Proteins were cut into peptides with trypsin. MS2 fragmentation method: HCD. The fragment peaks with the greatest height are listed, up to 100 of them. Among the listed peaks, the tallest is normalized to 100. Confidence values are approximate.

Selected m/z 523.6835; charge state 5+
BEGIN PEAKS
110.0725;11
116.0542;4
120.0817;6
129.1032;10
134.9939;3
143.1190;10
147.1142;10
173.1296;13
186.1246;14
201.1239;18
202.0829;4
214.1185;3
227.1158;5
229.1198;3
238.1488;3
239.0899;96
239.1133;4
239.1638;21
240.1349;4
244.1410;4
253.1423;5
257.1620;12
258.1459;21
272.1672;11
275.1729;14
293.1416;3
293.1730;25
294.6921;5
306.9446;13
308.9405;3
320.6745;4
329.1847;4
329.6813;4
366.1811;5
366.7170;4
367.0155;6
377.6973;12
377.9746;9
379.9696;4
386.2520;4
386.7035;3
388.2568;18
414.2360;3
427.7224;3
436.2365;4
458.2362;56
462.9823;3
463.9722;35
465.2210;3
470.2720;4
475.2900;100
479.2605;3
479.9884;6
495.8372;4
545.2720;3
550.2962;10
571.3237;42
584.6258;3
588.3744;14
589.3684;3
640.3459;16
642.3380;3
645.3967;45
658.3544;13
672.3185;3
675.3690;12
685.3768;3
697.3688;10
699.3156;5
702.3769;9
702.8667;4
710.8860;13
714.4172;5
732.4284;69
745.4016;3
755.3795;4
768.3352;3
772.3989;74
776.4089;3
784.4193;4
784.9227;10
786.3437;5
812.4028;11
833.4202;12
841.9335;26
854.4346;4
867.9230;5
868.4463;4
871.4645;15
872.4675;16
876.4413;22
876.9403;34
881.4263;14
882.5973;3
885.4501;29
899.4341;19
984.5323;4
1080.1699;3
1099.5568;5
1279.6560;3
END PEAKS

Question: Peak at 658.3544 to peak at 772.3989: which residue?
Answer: Here the gap is 114.0445, a match for asparagine (N) with its residue mass of 114.0429.

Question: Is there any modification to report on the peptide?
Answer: Nope.

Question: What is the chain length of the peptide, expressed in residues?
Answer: It contains 24 residues.

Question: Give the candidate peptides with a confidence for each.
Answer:
#1 SRVDLSNVLDLHAFDSLSGISLQK | 99%

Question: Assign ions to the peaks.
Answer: 110.0725 immonium H; 120.0817 immonium F; 129.1032 y1-H2O; 147.1142 y1; 173.1296 int LS-CO; 186.1246 int NV-CO; 201.1239 int LS; 202.0829 int SN; 214.1185 int NV; 227.1158 b2-NH3; 229.1198 int DL; 238.1488 y4++; 244.1410 b2; 257.1620 y2-H2O; 258.1459 y2-NH3; 275.1729 y2; 294.6921 y5++; 320.6745 b6-H2O++; 329.1847 int SLQ; 329.6813 b6++; 366.1811 int DLH; 366.7170 y7++; 377.6973 b7-H2O++; 386.7035 b7++; 388.2568 y3; 414.2360 int LSNV; 427.7224 b8-NH3++; 436.2365 b8++; 458.2362 b4; 475.2900 y4; 479.2605 int LDLH; 550.2962 b10++; 571.3237 b5; 588.3744 y5; 640.3459 b6-H2O; 645.3967 y6; 658.3544 b6; 675.3690 b12++; 702.3769 b13-NH3++; 710.8860 b13++; 714.4172 y7-H2O; 732.4284 y7; 755.3795 b7-NH3; 772.3989 b7; 784.4193 b14++; 833.4202 b15-NH3++; 841.9335 b15++; 854.4346 b8-NH3; 871.4645 b8; 872.4675 y16++; 876.4413 b16-H2O++; 876.9403 b16-NH3++; 885.4501 b16++

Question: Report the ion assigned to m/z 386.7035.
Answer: The identity of the m/z 386.7035 peak is b7++: the first 7 residues (SRVDLSN), charge 2+.

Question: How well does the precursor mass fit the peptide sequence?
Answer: With a calculated m/z of 523.6825, the error comes to +1.9 ppm.